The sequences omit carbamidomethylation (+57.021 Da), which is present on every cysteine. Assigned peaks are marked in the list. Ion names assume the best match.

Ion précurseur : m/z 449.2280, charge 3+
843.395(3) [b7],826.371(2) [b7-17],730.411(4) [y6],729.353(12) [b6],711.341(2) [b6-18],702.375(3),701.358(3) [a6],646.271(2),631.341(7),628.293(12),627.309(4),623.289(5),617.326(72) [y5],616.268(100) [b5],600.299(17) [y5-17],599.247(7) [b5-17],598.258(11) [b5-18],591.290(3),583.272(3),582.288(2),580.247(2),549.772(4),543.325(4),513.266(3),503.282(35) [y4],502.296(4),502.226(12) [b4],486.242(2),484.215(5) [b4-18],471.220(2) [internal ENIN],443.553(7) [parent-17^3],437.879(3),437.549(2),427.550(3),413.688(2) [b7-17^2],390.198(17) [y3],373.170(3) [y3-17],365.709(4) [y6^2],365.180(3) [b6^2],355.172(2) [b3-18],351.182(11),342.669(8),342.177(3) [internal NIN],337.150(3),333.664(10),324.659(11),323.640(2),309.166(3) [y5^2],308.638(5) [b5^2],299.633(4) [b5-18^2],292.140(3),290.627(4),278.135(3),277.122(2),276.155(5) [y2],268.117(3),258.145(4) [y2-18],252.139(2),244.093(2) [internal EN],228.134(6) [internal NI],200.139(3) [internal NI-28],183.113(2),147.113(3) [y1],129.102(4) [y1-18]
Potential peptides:
1. ERSENINLNEK, probability 99%
Mods: none; Formula: C54H92N18O22; Theoretical neutral mass: 1344.6634 Da; Explained intensity: 73%; Precursor neutral mass: 1344.662 Da; Order not shown by the fragments: E1-E4

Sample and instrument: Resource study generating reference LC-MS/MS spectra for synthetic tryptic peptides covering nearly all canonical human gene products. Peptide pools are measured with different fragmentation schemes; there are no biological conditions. The sample: run type: standard. The spectra were recorded with HCD fragmentation. The peptides are synthetic standards.